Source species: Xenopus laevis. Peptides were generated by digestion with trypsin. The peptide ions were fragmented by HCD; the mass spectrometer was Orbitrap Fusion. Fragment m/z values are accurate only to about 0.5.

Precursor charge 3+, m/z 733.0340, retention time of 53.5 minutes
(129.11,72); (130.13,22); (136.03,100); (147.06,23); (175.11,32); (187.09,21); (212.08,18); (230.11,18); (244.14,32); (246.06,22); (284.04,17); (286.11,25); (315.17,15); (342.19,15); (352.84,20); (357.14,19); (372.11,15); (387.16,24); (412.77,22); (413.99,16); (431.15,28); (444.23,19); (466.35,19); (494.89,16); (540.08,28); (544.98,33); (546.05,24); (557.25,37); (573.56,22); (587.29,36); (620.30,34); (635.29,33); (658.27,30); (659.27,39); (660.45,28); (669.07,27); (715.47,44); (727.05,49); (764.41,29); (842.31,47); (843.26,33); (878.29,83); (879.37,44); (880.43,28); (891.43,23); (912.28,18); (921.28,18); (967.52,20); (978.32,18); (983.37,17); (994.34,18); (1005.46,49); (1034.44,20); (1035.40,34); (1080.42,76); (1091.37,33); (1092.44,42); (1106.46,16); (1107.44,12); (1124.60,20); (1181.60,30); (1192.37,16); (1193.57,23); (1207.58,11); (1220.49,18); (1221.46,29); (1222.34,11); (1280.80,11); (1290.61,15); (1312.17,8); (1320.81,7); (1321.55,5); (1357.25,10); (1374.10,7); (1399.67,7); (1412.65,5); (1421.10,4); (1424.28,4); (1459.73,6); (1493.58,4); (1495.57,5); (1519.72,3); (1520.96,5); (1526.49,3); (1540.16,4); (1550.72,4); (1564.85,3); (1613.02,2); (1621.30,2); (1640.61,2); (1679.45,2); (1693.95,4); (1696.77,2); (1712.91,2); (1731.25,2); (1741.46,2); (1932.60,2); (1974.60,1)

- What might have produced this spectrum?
  1) TARVETPSYTGGVNEEFLAR - firm

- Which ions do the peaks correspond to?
  136.03 Imm-Y, 175.11 y1+, 246.06 y2+, 342.19 y3-NH3+, 544.98 b10-H2O++, 557.25 b5+, 635.29 y5+, 658.27 b6+, 727.05 prec-H2O+++, 764.41 y6+, 842.31 b8+, 843.26 b8+ M+1, 878.29 y7+, 879.37 y7+ M+1, 967.52 b18-H2O++, 1005.46 b9+, 1034.44 y9+, 1091.37 y10+, 1106.46 b10+, 1107.44 b10+ M+1, 1220.49 b12+, 1640.61 y15+

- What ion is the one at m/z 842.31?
  The peak at m/z 842.31 is the ion b8+, which here means the first 8 residues (TARVETPS), charge 1+.

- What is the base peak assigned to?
  m/z 136.03 is assigned as Imm-Y, that is, the immonium ion of tyrosine.

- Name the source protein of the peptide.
  Pre-mRNA-splicing factor ATP-dependent RNA helicase PRP16 (dhx38.L, A0A1L8GKT5), residues 104 to 123; number of other genes with the same peptide: 1.